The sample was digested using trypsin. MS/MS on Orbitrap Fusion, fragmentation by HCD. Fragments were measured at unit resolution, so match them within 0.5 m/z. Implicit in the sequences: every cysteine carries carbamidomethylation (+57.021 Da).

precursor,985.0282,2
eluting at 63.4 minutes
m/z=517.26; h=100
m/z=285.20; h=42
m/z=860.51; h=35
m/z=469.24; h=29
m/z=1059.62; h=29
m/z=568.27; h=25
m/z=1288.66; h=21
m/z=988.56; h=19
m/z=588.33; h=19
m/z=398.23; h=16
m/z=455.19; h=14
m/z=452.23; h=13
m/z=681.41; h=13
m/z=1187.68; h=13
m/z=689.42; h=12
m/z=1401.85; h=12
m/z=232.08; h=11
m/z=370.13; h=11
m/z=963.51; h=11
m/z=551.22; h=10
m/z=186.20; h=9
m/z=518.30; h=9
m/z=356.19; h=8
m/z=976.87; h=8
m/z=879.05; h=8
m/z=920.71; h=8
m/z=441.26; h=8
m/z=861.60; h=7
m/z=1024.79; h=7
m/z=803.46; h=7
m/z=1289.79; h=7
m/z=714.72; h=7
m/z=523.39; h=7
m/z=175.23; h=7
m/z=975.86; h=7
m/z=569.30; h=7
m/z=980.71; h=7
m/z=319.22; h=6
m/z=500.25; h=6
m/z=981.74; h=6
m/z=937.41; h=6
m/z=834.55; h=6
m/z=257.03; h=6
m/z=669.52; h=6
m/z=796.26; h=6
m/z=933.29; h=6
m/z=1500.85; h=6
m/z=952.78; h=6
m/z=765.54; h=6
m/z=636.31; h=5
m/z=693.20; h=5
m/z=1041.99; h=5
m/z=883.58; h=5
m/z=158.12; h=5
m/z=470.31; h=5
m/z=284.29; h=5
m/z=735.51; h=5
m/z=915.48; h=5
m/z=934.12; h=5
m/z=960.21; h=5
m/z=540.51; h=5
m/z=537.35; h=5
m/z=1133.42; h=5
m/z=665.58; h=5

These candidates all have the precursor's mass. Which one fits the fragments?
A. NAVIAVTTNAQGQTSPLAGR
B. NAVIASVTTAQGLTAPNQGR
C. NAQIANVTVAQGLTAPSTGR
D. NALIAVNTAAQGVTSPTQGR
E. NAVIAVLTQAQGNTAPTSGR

E. Number of matched b and y ions: 10 for A, 8 for B, 6 for C, 4 for D and 21 for E.

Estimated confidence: 0.99
Annotation:
* 175.23 = y1
* 186.20 = b2
* 232.08 = y2
* 285.20 = b3
* 319.22 = y3
* 370.13 = a4
* 398.23 = b4
* 441.26 = a5
* 452.23 = b5-NH3
* 469.24 = b5
* 470.31 = b5 iso1
* 500.25 = y5-NH3
* 517.26 = y5
* 518.30 = y5 iso1
* 540.51 = a6
* 551.22 = b6-NH3
* 568.27 = b6
* 569.30 = b6 iso1
* 588.33 = y6
* 681.41 = b7
* 689.42 = y7
* 765.54 = b8-NH3
* 803.46 = y8
* 860.51 = y9
* 861.60 = y9 iso1
* 963.51 = b10-H2O
* 976.87 = p-NH3(2+)
* 988.56 = y10
* 1059.62 = y11
* 1187.68 = y12
* 1288.66 = y13
* 1289.79 = y13 iso1
* 1401.85 = y14
* 1500.85 = y15